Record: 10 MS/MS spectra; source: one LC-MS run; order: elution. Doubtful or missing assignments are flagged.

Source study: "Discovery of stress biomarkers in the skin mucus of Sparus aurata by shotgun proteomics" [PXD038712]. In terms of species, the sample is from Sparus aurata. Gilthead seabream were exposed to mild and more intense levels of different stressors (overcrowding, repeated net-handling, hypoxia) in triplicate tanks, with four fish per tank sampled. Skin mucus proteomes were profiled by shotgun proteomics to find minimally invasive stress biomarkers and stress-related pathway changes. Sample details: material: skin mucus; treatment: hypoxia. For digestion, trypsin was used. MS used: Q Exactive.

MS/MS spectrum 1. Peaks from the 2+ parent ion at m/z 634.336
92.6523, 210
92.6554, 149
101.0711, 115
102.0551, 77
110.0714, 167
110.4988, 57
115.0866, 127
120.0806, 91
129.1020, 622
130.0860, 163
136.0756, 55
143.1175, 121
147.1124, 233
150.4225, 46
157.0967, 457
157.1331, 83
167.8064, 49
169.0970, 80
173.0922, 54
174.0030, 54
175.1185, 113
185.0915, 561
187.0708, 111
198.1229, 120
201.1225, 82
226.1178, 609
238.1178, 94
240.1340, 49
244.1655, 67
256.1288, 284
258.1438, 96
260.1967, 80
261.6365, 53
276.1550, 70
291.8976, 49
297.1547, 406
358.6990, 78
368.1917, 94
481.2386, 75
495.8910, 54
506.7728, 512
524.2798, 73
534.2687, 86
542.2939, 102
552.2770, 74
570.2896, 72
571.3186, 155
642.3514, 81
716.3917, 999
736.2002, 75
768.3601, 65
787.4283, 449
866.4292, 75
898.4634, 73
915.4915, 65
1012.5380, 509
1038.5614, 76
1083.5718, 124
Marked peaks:
* 147.1124 = y(1)
* 260.1967 = y(2)
* 716.3917 = y(8)
* 358.6990 = y(8)++
* 787.4283 = y(9)
* 915.4915 = y(10)
* 1012.5380 = y(11)
* 506.7728 = y(11)++
* 1083.5718 = y(12)
* 542.2939 = y(12)++
* 185.0915 = b(2)
* 256.1288 = b(3)
* 481.2386 = b(5)
* 552.2770 = b(6)
* 129.1020 = y(1)-H2O
* 130.0860 = y(1)-NH3
* 898.4634 = y(10)-NH3
* 238.1178 = b(3)-H2O
* 534.2687 = b(6)-H2O
* 157.0967 = a(2)
* 524.2798 = a(6)
* 169.0970 = int. PA
* 198.1229 = int. PQ-CO
* 226.1178 = int. PQ
* 297.1547 = int. APQ
* 368.1917 = int. APQA
* 101.0711 = imm(Q)
Putative peptide: SPAPQAPGGSSALK
Est. probability: 99%
Calculated monoisotopic mass: 1266.6568 Da
Matched intensity: 73%
Backbone bonds with an ion: 7 of 13
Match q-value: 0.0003
Neutral mass: 1266.657 Da
Order not shown by the fragments: S1-P2, P7-A12

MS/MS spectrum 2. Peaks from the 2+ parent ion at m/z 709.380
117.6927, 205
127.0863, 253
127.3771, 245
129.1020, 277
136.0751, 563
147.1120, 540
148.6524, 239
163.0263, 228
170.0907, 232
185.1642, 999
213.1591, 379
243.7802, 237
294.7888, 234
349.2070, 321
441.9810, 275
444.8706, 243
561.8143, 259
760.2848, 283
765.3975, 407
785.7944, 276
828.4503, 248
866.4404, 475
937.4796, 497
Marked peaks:
* 147.1120 = y(1)
* 349.2070 = y(3)
* 765.3975 = y(7)
* 866.4404 = y(8)
* 937.4796 = y(9)
* 213.1591 = b(2)
* 129.1020 = y(1)-H2O
* 185.1642 = a(2)
Putative peptide: VIGPNATTESVTTK
Est. probability: 90%
Calculated monoisotopic mass: 1416.7460 Da
Matched intensity: 49%
Backbone bonds with an ion: 6 of 13
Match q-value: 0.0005
Neutral mass: 1416.745 Da
Order not shown by the fragments: V1-I2, G3-N5, T8-V11

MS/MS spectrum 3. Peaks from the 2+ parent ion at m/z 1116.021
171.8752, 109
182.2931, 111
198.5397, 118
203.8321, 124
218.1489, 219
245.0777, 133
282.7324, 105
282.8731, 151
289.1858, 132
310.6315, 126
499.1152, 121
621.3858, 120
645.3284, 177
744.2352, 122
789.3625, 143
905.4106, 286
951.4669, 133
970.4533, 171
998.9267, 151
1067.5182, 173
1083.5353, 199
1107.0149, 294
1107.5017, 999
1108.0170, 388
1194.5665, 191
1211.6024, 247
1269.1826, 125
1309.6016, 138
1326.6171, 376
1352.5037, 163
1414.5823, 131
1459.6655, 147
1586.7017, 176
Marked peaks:
* 218.1489 = y(2)
* 289.1858 = y(3)
* 645.3284 = y(6)
* 905.4106 = y(8)
* 970.4533 = b(8)
* 1083.5353 = b(9)
* 1211.6024 = b(10)
* 1326.6171 = b(11)
* 1586.7017 = b(13)
* 1194.5665 = b(10)-NH3
* 1309.6016 = b(11)-NH3
* 998.9267 = b(17)-NH3++
* 1107.0149 = p-H2O++
* 1107.5017 = p-NH3++
* 245.0777 = int. DE
Putative peptide: QAQLERDELQDEMNNQAAK
Est. probability: 90%
Calculated monoisotopic mass: 2230.0284 Da
Matched intensity: 60%
Backbone bonds with an ion: 7 of 18
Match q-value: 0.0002
Neutral mass: 2230.027 Da
Order not shown by the fragments: Q1-E8, E12-M13, N14-Q16, A18-K19

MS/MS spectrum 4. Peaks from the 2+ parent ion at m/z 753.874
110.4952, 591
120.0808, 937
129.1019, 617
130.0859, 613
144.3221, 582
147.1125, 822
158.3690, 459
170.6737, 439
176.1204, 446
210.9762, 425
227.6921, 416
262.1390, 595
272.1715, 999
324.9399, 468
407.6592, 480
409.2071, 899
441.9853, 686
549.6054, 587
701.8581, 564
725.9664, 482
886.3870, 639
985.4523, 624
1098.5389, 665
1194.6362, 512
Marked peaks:
* 147.1125 = y(1)
* 262.1390 = y(2)
* 409.2071 = y(3)
* 886.3870 = b(7)
* 985.4523 = b(8)
* 1098.5389 = b(9)
* 129.1019 = y(1)-H2O
* 130.0859 = y(1)-NH3
* 120.0808 = imm(F)
Putative peptide: EDDRQLEVLFDK
Est. probability: 90%
Calculated monoisotopic mass: 1505.7362 Da
Matched intensity: 44%
Backbone bonds with an ion: 5 of 11
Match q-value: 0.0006
Neutral mass: 1505.733 Da
Order not shown by the fragments: E1-E7

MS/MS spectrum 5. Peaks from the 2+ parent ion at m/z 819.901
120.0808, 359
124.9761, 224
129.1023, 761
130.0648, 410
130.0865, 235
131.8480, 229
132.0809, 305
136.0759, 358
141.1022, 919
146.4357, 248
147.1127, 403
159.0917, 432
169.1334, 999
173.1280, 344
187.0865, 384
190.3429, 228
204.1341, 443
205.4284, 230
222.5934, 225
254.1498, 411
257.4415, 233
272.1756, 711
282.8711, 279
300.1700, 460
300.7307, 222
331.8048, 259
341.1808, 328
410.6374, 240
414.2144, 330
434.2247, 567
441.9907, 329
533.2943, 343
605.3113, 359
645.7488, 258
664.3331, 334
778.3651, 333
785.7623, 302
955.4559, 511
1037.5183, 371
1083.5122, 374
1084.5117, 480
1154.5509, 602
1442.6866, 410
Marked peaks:
* 147.1127 = y(1)
* 204.1341 = y(2)
* 434.2247 = y(4)
* 533.2943 = y(5)
* 664.3331 = y(6)
* 955.4559 = y(8)
* 1083.5122 = y(9)
* 1154.5509 = y(10)
* 300.1700 = b(2)
* 414.2144 = b(3)
* 129.1023 = y(1)-H2O
* 130.0865 = y(1)-NH3
* 272.1756 = a(2)
* 136.0759 = imm(Y)
* 159.0917 = imm(W)
* 1084.5117 = y(9) isotope
Putative peptide: LWNAAQYQMVTEGK
Est. probability: 99%
Calculated monoisotopic mass: 1637.7872 Da
Matched intensity: 44%
Backbone bonds with an ion: 10 of 13
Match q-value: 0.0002
Neutral mass: 1637.787 Da
Order not shown by the fragments: L1-W2, Y7-Q8, T11-E12

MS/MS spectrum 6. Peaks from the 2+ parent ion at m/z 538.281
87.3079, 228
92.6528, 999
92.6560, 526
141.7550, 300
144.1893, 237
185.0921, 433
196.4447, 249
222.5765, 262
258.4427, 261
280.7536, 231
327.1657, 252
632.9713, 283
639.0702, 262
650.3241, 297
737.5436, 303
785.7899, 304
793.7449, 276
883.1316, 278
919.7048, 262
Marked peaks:
* 650.3241 = y(5)
* 185.0921 = b(2)
* 327.1657 = b(4)
Putative peptide: [Acetyl]-AAAAVAEFQR
Est. probability: 90%
Calculated monoisotopic mass: 1074.5458 Da
Matched intensity: 16%
Backbone bonds with an ion: 3 of 9
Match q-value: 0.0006
Neutral mass: 1074.547 Da
Order not shown by the fragments: A1-A2, A6-R10

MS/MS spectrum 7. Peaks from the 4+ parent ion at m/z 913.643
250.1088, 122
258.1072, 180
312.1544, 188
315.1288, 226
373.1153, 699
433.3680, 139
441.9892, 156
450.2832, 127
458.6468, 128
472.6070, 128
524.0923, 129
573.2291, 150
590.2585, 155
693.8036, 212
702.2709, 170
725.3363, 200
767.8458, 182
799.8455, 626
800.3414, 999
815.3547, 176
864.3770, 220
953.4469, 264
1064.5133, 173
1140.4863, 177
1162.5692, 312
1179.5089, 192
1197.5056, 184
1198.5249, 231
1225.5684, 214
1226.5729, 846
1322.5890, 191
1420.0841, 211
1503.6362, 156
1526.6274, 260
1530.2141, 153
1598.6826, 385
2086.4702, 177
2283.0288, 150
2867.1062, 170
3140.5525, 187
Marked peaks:
* 450.2832 = y(3)
* 725.3363 = y(5)
* 953.4469 = y(7)
* 1197.5056 = y(9)
* 1526.6274 = y(12)
* 315.1288 = b(3)
* 590.2585 = b(5)
* 1179.5089 = y(9)-H2O
* 573.2291 = b(5)-NH3
* 702.2709 = b(6)-NH3
* 815.3547 = b(7)-NH3
* 312.1544 = int. DPV
Putative peptide: QADFQEIDDPVDC[Carbamidomethyl]HVEQVDVDEDDIC[Carbamidomethyl]DRFK
Est. probability: 60%
Neutral mass: 3650.543 Da

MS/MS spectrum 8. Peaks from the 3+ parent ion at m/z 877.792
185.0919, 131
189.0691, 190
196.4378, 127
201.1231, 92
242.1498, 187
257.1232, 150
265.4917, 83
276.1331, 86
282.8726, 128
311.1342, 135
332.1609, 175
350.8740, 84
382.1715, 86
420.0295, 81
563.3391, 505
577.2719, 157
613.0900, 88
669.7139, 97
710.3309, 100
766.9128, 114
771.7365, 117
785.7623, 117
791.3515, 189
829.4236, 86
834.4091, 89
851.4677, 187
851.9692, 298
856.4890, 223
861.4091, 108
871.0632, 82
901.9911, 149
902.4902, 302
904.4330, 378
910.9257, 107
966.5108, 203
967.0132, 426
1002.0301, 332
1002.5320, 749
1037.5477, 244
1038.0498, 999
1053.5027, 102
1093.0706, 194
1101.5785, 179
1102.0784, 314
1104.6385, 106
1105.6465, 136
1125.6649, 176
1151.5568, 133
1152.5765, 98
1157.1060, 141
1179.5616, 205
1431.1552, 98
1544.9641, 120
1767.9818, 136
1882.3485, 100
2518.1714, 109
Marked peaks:
* 856.4890 = y(8)
* 1125.6649 = y(10)
* 563.3391 = y(10)++
* 851.4677 = y(15)++
* 901.9911 = y(16)++
* 966.5108 = y(17)++
* 1002.0301 = y(18)++
* 1037.5477 = y(19)++
* 1101.5785 = y(20)++
* 189.0691 = b(2)
* 1093.0706 = y(20)-NH3++
* 851.9692 = y(15)++ isotope
* 902.4902 = y(16)++ isotope
* 967.0132 = y(17)++ isotope
* 1002.5320 = y(18)++ isotope
* 1102.0784 = y(20)++ isotope
Putative peptide: GMLQQAAETGLYQDLRPALLGTER
Est. probability: 90%
Calculated monoisotopic mass: 2630.3486 Da
Matched intensity: 44%
Backbone bonds with an ion: 9 of 23
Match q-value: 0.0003
Neutral mass: 2630.354 Da
Order not shown by the fragments: G1-M2, L3-Q4, G10-D14, L15-R16, P17-R24

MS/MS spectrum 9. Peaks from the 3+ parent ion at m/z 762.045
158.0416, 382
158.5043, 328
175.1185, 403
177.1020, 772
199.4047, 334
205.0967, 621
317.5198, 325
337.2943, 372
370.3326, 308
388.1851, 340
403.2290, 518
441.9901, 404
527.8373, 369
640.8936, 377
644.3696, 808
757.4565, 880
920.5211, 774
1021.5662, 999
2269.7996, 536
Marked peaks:
* 175.1185 = y(1)
* 403.2290 = y(3)
* 644.3696 = y(5)
* 757.4565 = y(6)
* 920.5211 = y(7)
* 1021.5662 = y(8)
* 205.0967 = b(2)
* 177.1020 = a(2)
Putative peptide: GFFDPNTQENLTYLQLVER
Est. probability: 90%
Calculated monoisotopic mass: 2283.1172 Da
Matched intensity: 59%
Backbone bonds with an ion: 7 of 18
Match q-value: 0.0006
Neutral mass: 2283.113 Da
Order not shown by the fragments: G1-F2, F3-L11, Q15-L16, V17-E18

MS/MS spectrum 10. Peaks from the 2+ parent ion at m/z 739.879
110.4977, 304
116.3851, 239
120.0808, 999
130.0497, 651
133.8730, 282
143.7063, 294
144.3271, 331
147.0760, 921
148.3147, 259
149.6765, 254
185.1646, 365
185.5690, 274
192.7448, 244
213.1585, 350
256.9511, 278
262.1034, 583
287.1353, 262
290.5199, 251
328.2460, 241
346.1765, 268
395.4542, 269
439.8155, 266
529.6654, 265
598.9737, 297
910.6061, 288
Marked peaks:
* 147.0760 = y(1)
* 262.1034 = y(2)
* 213.1585 = b(2)
* 130.0497 = y(1)-NH3
* 185.1646 = a(2)
* 346.1765 = int. PTF
* 120.0808 = imm(F)
Putative peptide: VILGNDLPTFFDQ
Est. probability: 90%
Calculated monoisotopic mass: 1477.7453 Da
Matched intensity: 46%
Backbone bonds with an ion: 3 of 12
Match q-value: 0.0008
Neutral mass: 1477.743 Da
Order not shown by the fragments: V1-I2, L3-F11